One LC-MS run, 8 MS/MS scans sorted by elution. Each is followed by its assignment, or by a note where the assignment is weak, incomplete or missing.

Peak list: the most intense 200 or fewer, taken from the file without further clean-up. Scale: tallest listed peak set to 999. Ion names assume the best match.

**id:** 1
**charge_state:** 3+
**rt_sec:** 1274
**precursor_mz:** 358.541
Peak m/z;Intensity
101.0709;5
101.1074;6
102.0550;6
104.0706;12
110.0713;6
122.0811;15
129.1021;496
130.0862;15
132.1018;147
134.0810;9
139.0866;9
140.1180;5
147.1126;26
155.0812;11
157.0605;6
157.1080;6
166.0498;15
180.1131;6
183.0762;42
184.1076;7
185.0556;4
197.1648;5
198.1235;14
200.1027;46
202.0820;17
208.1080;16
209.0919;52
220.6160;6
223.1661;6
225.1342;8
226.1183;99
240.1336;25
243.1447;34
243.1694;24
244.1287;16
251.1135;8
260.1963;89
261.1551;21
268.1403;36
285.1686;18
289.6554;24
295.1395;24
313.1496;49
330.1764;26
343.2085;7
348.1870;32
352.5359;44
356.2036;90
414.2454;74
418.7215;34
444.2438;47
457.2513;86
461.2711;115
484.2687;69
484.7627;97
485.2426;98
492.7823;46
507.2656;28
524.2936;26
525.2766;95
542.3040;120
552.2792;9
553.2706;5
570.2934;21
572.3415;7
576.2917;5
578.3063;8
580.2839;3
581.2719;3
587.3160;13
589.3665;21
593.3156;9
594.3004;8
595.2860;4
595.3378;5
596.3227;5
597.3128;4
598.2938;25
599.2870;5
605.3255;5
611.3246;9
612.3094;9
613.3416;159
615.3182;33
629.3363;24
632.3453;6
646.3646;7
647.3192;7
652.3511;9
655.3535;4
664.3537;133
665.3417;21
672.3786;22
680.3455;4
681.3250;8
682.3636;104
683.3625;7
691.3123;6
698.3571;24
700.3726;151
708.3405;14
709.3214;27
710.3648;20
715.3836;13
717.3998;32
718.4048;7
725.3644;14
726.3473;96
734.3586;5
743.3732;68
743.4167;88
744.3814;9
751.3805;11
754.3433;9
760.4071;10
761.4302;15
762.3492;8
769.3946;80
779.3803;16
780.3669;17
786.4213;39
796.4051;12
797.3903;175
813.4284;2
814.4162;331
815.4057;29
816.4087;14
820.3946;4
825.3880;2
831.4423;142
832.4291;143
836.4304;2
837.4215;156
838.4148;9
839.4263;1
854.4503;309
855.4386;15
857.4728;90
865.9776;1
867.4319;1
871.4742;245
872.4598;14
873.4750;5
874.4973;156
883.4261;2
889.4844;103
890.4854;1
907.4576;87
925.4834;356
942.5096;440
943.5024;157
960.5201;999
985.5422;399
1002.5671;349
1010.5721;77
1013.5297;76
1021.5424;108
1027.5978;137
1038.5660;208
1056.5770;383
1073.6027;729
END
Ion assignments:
  132.10 y1
  260.20 y2
  461.27 y4
  589.37 y5
  1002.57 y8
  200.10 b2
  356.20 b3
  485.24 b4
  613.34 b5
  700.37 b6
  814.42 b7
  942.51 b8
  243.17 y2-NH3
  444.24 y4-NH3
  572.34 y5-NH3
  985.54 y8-NH3
  492.78 y8-H2O²⁺
  183.08 b2-NH3
  682.36 b6-H2O
  796.41 b7-H2O
  797.39 b7-NH3
  925.48 b8-NH3
  457.25 a4
  672.38 a6
  786.42 a7
  352.54 p-H2O³⁺
  1073.60 p
  330.18 int(KSN)
  414.25 int(REK)
  542.30 int(QREK)
  101.07 imm Q
  101.11 imm K
  102.06 imm E
  683.36 b6-H2O iso1
Proposed peptide: AQREKSNKL (high)

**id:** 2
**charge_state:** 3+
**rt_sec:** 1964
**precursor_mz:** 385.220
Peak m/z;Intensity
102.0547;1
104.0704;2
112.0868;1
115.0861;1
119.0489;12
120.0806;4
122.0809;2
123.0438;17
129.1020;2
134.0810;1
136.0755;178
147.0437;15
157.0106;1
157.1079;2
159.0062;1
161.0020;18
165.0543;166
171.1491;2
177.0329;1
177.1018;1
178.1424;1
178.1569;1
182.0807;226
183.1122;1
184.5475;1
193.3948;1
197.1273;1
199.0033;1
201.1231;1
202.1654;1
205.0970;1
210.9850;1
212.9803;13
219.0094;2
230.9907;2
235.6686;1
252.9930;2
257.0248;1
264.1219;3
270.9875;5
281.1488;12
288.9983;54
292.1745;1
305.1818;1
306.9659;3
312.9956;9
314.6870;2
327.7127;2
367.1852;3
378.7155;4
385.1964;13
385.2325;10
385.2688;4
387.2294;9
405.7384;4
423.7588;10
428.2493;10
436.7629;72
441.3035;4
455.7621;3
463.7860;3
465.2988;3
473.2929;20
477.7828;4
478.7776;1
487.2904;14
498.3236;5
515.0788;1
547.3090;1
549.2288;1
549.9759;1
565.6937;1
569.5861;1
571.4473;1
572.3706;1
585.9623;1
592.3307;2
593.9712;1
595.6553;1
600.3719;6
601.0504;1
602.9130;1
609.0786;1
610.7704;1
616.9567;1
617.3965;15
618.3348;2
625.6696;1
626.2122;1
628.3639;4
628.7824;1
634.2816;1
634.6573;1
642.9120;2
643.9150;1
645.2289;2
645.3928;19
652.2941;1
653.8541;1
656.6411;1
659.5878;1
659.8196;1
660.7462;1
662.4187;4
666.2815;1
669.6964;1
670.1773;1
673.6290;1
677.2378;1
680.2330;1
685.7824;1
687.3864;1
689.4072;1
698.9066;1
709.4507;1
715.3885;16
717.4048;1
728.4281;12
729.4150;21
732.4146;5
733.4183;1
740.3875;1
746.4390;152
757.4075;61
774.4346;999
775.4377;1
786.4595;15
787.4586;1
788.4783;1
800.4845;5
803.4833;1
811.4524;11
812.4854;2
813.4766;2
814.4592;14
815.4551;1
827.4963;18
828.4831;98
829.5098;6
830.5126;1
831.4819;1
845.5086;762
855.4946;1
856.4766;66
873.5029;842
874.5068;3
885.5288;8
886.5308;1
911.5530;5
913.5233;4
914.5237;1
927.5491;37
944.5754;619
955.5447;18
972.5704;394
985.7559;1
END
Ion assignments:
  182.08 y1
  281.15 y2
  441.30 b3
  498.32 b4
  645.39 b5
  774.43 b6
  873.50 b7
  972.57 b8
  628.36 b5-NH3
  314.69 b5-NH3²⁺
  757.41 b6-NH3
  378.72 b6-H2O²⁺
  855.49 b7-H2O
  856.48 b7-NH3
  428.25 b7-H2O²⁺
  955.54 b8-NH3
  477.78 b8-H2O²⁺
  617.40 a5
  746.44 a6
  845.51 a7
  944.58 a8
  177.10 int(GF-CO)
  205.10 int(GF)
  102.05 imm E
  112.09 imm R-NH3
  120.08 imm F
  136.08 imm Y
  775.44 b6 iso1
  874.51 b7 iso1
Proposed peptide: RKRGFEVVY (fairly high)

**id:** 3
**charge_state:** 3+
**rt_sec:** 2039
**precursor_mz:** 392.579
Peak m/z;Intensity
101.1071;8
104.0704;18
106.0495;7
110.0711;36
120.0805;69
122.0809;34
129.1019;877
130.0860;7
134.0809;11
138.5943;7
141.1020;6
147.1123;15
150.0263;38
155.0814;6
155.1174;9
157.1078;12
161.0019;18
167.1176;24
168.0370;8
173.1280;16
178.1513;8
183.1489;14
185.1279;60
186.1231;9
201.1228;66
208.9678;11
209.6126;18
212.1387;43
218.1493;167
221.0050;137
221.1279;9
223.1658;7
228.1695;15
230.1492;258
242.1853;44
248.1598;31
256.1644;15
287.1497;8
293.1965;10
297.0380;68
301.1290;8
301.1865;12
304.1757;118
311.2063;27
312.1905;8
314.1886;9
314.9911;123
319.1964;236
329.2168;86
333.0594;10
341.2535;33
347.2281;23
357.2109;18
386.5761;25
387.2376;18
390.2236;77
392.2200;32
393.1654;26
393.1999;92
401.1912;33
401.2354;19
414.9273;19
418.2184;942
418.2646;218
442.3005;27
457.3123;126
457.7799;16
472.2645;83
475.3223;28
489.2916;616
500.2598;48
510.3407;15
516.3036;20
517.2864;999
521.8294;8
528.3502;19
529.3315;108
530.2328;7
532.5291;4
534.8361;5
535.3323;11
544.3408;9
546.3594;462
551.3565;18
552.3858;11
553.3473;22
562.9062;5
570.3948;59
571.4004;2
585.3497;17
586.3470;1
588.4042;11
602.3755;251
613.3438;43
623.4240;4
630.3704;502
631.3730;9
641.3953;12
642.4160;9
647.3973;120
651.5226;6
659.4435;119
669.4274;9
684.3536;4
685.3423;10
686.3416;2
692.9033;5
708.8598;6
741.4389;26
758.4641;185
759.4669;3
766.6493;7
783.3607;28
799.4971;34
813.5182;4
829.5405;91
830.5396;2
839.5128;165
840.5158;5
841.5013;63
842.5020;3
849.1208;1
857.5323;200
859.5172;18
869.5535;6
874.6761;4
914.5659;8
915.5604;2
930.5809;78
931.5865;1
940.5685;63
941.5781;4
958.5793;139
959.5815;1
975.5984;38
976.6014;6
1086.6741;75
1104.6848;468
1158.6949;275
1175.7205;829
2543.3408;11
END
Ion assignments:
  218.15 y2
  319.20 y3
  418.26 y4
  546.36 y5
  659.44 y6
  304.18 b2
  418.22 b3
  209.61 b3²⁺
  517.29 b4
  630.37 b5
  758.46 b6
  857.53 b7
  958.58 b8
  1086.67 b9
  201.12 y2-NH3
  301.19 y3-H2O
  401.24 y4-NH3
  528.35 y5-H2O
  529.33 y5-NH3
  642.42 y6-NH3
  287.15 b2-NH3
  401.19 b3-NH3
  500.26 b4-NH3
  613.34 b5-NH3
  741.44 b6-NH3
  940.57 b8-H2O
  534.84 b9-H2O²⁺
  535.33 b9-NH3²⁺
  390.22 a3
  489.29 a4
  602.38 a5
  829.54 a7
  930.58 a8
  386.58 p-H2O³⁺
  1175.72 p
  212.14 int(TK-H2O)
  228.17 int(KV)
  230.15 int(TK)
  242.19 int(LK)
  311.21 int(KVT-H2O)
  329.22 int(KVT)
  341.25 int(VLK)
  442.30 int(LKVT)
  457.31 int(KVTK)
  101.11 imm K
  120.08 imm F
  631.37 b5 iso1
  759.47 b6 iso1
  830.54 a7 iso1
  931.59 a8 iso1
  941.58 b8-H2O iso1
  959.58 b8 iso1
Proposed peptide: RFNVLKVTKA (high)

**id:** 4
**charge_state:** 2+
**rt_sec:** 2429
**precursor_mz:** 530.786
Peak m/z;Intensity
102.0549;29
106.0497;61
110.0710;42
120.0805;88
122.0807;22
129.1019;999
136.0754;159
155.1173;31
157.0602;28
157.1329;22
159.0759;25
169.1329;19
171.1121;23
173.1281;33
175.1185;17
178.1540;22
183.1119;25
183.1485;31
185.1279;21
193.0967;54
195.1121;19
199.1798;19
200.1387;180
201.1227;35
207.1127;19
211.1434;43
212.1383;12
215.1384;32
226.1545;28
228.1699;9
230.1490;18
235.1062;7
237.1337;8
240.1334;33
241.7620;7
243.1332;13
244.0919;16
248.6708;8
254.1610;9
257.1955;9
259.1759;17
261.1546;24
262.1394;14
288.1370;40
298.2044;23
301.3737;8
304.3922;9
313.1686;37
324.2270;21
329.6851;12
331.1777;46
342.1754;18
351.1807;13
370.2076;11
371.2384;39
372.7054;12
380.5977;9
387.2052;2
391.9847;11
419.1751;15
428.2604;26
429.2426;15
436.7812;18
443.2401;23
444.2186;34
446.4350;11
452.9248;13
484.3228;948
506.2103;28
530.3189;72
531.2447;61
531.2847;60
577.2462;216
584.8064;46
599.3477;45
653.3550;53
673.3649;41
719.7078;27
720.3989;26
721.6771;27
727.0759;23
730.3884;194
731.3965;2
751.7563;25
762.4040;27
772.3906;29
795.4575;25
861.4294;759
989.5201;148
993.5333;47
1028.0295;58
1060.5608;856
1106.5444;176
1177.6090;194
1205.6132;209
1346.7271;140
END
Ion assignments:
  484.32 y4
  599.35 y5
  730.39 y6
  861.43 y7
  989.52 y8
  200.14 b2
  331.18 b3
  577.25 b5
  183.11 b2-NH3
  313.17 b3-H2O
  1060.56 p
  506.21 int(KMMD)
  731.40 y6 iso1
Proposed peptide: AKMMDPRVL (fairly high)

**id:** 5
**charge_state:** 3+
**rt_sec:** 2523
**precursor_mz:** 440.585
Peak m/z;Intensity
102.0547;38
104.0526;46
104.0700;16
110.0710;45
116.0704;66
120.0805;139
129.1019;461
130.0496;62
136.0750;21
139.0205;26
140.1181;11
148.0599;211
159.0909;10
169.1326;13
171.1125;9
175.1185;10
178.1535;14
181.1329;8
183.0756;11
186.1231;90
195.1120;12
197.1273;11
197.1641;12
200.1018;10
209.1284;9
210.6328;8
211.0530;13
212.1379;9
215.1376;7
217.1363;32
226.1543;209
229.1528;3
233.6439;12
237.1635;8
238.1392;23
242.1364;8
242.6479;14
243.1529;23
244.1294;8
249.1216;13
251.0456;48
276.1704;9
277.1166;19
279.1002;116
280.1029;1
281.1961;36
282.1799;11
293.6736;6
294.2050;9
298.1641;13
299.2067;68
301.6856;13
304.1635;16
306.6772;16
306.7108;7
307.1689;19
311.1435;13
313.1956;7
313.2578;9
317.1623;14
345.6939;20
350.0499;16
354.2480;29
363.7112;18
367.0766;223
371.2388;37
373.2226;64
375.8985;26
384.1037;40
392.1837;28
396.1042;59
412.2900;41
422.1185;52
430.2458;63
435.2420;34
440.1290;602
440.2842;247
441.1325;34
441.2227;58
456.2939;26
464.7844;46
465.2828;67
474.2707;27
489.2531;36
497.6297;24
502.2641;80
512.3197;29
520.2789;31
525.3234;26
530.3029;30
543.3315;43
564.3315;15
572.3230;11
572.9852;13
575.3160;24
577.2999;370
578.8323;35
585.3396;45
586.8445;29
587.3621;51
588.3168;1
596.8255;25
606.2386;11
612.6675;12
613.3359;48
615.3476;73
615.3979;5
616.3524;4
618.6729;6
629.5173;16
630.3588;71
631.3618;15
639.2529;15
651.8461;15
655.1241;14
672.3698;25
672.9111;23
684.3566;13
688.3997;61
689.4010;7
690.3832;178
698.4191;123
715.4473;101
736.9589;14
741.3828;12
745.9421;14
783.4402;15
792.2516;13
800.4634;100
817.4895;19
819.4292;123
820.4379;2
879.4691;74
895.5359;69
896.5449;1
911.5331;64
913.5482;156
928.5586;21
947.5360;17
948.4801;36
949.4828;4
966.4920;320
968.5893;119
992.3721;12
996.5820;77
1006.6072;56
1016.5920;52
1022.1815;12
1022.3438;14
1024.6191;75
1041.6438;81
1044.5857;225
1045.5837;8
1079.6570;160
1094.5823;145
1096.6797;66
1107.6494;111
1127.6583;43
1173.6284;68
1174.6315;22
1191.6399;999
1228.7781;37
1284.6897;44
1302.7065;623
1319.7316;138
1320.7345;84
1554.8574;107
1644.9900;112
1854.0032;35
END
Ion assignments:
  148.06 y1
  279.10 y2
  392.18 y3
  520.28 y4
  577.30 y5
  690.38 y6
  345.69 y6²⁺
  819.43 y7
  966.49 y8
  1094.58 y9
  1191.64 y10
  226.15 b2
  354.25 b3
  630.36 b5
  800.46 b7
  928.56 b8
  464.78 b8²⁺
  1041.64 b9
  586.84 b10²⁺
  130.05 y1-H2O
  502.26 y4-H2O
  672.37 y6-H2O
  948.48 y8-H2O
  1173.63 y10-H2O
  209.13 b2-NH3
  242.65 b4-NH3²⁺
  613.34 b5-NH3
  306.68 b5-H2O²⁺
  307.17 b5-NH3²⁺
  363.71 b6-NH3²⁺
  783.44 b7-NH3
  911.53 b8-NH3
  1024.62 b9-NH3
  512.32 b9-H2O²⁺
  1319.73 p
  171.11 int(LG)
  186.12 int(GK)
  249.12 int(FE-CO)
  276.17 int(KF)
  277.12 int(FE)
  299.21 int(LGK)
  373.22 int(PKF)
  412.29 int(LGKL)
  430.25 int(GKLM)
  615.35 int(PKFEL)
  102.05 imm E
  104.05 imm M
  120.08 imm F
  280.10 y2 iso1
  616.35 int(PKFEL) iso1
  631.36 b5 iso1
  820.44 y7 iso1
  949.48 y8-H2O iso1
  1174.63 y10-H2O iso1
  1320.73 p iso1
Proposed peptide: KPKFELGKLME (high)

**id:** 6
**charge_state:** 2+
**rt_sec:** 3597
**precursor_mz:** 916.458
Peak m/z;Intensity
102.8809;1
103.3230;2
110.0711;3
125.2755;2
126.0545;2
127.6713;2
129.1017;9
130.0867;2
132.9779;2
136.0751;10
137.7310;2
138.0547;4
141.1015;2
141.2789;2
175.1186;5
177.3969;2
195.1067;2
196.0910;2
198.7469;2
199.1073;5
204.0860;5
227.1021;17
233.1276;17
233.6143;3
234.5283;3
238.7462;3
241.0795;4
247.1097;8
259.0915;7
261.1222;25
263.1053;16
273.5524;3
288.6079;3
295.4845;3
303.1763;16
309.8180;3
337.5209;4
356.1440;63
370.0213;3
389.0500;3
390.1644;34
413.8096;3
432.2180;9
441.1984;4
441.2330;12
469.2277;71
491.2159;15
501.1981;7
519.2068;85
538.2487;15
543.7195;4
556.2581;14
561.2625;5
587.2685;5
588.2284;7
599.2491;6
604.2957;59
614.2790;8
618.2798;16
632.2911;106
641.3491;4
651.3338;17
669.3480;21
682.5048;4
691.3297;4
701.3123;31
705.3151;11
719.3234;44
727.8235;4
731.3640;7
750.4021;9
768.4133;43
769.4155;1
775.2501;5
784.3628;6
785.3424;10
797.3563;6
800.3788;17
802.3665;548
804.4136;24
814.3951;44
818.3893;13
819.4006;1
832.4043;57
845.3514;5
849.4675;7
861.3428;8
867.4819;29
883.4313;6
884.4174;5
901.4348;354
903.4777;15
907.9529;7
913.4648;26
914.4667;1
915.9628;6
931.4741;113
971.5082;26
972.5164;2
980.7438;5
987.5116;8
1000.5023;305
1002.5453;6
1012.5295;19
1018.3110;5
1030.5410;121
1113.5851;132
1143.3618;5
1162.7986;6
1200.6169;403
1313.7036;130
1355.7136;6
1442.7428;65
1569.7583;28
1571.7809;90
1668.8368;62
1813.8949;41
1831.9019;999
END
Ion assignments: no ion series assigned
Proposed peptide: unassigned

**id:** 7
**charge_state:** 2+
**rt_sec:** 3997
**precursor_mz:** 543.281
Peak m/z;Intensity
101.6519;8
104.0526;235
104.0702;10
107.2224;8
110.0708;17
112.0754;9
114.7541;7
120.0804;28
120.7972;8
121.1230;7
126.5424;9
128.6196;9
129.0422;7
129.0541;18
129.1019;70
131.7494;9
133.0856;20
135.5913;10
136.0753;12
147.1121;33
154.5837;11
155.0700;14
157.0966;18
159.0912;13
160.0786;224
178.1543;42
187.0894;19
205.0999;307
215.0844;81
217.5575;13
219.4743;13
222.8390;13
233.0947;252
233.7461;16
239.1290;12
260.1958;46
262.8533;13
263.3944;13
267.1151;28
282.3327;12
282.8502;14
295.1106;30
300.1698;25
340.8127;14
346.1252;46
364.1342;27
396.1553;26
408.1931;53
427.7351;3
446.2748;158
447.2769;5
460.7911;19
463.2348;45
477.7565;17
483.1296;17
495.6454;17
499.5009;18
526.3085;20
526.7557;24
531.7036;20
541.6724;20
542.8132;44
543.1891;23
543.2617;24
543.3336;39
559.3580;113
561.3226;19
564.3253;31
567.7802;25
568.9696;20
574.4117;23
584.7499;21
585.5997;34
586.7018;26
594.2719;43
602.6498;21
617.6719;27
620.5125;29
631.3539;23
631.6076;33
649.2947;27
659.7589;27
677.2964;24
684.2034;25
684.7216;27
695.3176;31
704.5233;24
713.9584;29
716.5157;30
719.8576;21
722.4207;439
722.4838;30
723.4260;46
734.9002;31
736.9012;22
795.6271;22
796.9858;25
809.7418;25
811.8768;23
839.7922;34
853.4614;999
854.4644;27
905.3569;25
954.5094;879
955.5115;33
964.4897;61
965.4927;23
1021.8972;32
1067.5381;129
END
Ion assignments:
  147.11 y1
  260.20 y2
  446.27 y3
  559.36 y4
  722.42 y5
  853.46 y6
  954.51 y7
  477.76 y7²⁺
  233.09 b2
  364.13 b3
  129.10 y1-H2O
  215.08 b2-H2O
  346.13 b3-H2O
  205.10 a2
  267.12 int(MY-CO)
  295.11 int(MY)
  300.17 int(LW)
  396.16 int(TMY)
  408.19 int(MYL)
  463.23 int(YLW)
  594.27 int(MYLW)
  104.05 imm M
  136.08 imm Y
  159.09 imm W
  447.28 y3 iso1
  723.43 y5 iso1
  854.46 y6 iso1
  955.51 y7 iso1
Proposed peptide: MTMYLWLK (fairly high)

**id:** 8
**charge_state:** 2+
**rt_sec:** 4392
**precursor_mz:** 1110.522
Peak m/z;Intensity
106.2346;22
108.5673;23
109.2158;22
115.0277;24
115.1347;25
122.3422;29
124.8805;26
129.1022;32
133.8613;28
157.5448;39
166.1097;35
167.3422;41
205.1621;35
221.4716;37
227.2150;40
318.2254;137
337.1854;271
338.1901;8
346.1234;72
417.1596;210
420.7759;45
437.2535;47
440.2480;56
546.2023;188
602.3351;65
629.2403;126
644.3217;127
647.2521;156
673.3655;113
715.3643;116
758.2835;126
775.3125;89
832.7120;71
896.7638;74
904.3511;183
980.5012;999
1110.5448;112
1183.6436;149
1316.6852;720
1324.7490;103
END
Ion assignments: no ion series assigned
Proposed peptide: unidentified

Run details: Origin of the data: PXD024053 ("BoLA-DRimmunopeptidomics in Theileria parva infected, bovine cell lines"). Taxon: Bos taurus. Cell lysis, BoLA-I depletion then BoLA-DR immunoaffinity capture (ILA-21), acid elution, RP-HPLC fractionation with odd/even pooling; nanoLC-MS/MS on PepMap C18, HCD top20 on Orbitrap Fusion Lumos or Q Exactive HF-X. The peptides were not produced by a protease digestion step.